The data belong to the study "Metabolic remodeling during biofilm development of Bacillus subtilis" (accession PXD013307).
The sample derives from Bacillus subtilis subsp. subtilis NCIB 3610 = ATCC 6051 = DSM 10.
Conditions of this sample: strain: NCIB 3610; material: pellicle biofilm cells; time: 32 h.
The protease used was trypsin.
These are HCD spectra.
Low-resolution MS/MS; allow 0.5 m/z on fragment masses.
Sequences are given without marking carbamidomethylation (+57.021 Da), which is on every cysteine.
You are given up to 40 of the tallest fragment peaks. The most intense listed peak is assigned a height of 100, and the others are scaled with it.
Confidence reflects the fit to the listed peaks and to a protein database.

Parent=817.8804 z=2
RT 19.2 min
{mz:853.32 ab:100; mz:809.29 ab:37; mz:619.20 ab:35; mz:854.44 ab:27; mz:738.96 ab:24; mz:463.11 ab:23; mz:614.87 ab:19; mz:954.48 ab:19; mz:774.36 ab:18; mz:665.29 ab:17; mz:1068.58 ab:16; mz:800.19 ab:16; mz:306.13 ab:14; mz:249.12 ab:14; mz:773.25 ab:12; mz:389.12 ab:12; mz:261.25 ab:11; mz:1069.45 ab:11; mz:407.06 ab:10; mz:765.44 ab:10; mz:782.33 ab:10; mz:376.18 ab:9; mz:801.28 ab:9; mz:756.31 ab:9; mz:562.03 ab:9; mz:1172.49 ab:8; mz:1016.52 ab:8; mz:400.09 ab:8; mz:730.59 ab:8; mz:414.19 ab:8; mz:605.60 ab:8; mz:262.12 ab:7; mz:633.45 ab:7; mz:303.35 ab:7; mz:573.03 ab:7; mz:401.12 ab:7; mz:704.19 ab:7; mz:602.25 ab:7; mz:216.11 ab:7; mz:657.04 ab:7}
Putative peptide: SAFTCNTPHGVCKR
Probability correct: 99%
Modifications: only the fixed ones | Error: +0.6 ppm | Matched intensity: 70% | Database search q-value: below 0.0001 | Species: Bacillus subtilis | Residues whose order the peaks leave open: K13-R14
Fragment annotation:
303.35,y2
306.13,b3
389.12,b4-H2O
407.06,b4
463.11,y3
562.03,y4
602.25,y5-NH3
605.60,y10-H2O^2+
614.87,y10^2+
619.20,y5
665.29,y11^2+
738.96,y12^2+
756.31,y6
765.44,y13-H2O^2+ or b7-NH3
774.36,y13^2+
782.33,b7
853.32,y7
854.44,y7 13C
954.48,y8
1016.52,b9
1068.58,y9
1069.45,y9 13C
1172.49,b11